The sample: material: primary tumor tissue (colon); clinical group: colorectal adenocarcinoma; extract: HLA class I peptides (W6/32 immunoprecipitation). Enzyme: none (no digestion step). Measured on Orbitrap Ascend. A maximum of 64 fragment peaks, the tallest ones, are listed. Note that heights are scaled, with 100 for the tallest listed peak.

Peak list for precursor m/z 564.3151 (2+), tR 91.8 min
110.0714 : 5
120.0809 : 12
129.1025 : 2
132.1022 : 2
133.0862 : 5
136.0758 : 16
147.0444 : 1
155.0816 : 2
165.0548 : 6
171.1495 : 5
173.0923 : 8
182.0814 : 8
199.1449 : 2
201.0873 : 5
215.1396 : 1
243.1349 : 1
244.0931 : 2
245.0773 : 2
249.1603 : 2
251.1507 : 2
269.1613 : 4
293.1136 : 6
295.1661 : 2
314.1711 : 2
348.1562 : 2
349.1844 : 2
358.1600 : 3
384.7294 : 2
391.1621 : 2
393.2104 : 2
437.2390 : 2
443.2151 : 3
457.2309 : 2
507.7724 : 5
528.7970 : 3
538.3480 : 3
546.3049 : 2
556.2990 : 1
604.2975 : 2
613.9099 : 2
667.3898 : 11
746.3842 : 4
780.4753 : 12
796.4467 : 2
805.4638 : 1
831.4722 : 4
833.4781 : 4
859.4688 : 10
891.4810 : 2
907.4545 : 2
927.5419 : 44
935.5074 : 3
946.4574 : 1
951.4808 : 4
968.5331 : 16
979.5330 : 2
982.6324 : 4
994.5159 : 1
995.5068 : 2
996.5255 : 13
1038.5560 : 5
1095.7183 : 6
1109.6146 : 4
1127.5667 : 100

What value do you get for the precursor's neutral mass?
1126.616 Da, obtained as 2 × (m/z − 1.00728).

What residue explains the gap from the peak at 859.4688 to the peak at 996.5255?
Delta = 137.0567; match: histidine (H) (residue mass 137.0589).

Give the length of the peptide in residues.
A total of 9 residues.

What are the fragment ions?
927.54 is y7; 968.53 is a8; 996.53 is b8; 120.08 is immonium F; 780.48 is y6; 667.39 is y5; 859.47 is b7; 173.09 is a2; 201.09 is b2; 110.07 is immonium H; 831.47 is a7; 269.16 is y2; 746.38 is b6; 538.35 is y4; 528.80 is y8(2+); 348.16 is b3; 132.10 is y1; 546.30 is internal-FLER; 251.15 is y2-18

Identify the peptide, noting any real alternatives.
{"AEFLERLHL": "high, 99%"}

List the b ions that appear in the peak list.
b2, b3, b6, b7 and b8.

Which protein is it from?
Paraneoplastic antigen Ma1 (PNMA1, Q8ND90), residues 99 to 107.